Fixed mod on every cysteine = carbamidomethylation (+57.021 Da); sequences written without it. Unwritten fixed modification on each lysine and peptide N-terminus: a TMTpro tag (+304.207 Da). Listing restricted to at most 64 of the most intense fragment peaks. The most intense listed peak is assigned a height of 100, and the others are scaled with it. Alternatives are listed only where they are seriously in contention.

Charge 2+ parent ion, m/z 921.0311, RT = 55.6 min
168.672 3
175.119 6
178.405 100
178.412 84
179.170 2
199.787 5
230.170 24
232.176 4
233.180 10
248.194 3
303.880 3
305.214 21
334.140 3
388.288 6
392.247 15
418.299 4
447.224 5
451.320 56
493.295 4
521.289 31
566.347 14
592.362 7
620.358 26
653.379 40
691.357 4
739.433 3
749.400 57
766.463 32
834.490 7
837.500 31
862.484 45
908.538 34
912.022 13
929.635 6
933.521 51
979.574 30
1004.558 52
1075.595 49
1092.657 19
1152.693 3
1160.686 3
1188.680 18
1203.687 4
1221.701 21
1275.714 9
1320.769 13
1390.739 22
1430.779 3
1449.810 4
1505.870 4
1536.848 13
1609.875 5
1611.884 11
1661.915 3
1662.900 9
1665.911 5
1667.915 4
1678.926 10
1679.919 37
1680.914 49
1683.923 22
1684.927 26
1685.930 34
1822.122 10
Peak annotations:
451.32: y1
566.35: y2
653.38: y3
766.46: y4
837.50: y5
908.54: y6
979.57: y7
1092.66: y8
1221.70: y9
1320.77: y10
1449.81: y11
392.25: b1
521.29: b2
620.36: b3
749.40: b4
862.48: b5
933.52: b6
1004.56: b7
1075.60: b8
1188.68: b9
1275.71: b10
1390.74: b11
1203.69: y9-H2O
493.30: a2
592.36: a3
834.49: a5
1160.69: a9
912.02: precursor-H2O 2+
305.21: whole tag
Top candidate: SEVELAAALSDK
Probability: 0.99
Other possibilities: none found
PTMs: only the fixed ones
Precursor mass error: +2.0 ppm
Intensity explained: 58%
Bonds covered: 11 of 11
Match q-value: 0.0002
Protein: Lamin-B2 (LMNB2, Q03252)
Position in protein: 159-170
Order taken from the database: none

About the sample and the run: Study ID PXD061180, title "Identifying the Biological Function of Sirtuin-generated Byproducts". Biological source: Homo sapiens. The sample: strain: HCT116; material: cell lysate; extract: soluble fraction after 48-58 °C heat gradient; multiplexed treatments: water control, O-acetyl-ADP-ribose, ADP-ribose, nicotinamide, NAD, AMP (1 mM each). Enzymatic digestion was performed using trypsin. The instrument was Orbitrap Fusion Lumos, and the fragmentation method was HCD.